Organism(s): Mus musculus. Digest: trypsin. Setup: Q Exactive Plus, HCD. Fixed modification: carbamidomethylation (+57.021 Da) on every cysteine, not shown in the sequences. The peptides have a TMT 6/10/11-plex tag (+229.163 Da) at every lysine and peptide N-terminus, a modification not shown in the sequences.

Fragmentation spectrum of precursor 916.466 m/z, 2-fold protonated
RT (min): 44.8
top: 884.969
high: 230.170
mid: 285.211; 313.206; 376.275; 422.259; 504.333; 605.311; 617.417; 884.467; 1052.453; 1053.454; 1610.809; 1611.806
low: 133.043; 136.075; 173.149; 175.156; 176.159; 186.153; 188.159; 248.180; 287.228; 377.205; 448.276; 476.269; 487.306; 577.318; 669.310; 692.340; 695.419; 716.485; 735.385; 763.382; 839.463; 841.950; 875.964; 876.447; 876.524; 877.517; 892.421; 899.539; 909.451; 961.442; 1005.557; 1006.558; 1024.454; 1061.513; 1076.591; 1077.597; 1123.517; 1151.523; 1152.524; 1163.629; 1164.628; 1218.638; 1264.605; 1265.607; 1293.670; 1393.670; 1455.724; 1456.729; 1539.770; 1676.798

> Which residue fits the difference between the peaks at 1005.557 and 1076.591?
The difference is 71.034, which corresponds to alanine (A), residue mass 71.037.

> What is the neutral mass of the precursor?
Evaluating 2 × (m/z − 1.00728) gives 1830.917 Da.

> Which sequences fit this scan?
M(+15.99)YESAECVIQK, probability 99%

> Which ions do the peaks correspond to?
tag ion at 230.17; y1 at 376.28; y2 at 504.33; precursor-CH4SO 2+ at 884.47; y3 at 617.42; b3-CH4SO at 605.31; b7-CH4SO 13C at 1053.45; b7-CH4SO at 1052.45; b6-CH4SO at 892.42; b1 at 377.21; b2-CH4SO at 476.27; b4-CH4SO at 692.34; b8-CH4SO at 1151.52; y8 at 1163.63; b5-CH4SO at 763.38; imm. Y at 136.08; y4 at 716.49; y2-NH3 at 487.31; y6 13C at 1006.56; imm. C(cam) at 133.04; y7 at 1076.59; y6 at 1005.56; b9-CH4SO at 1264.61; b3 at 669.31; y10 at 1455.72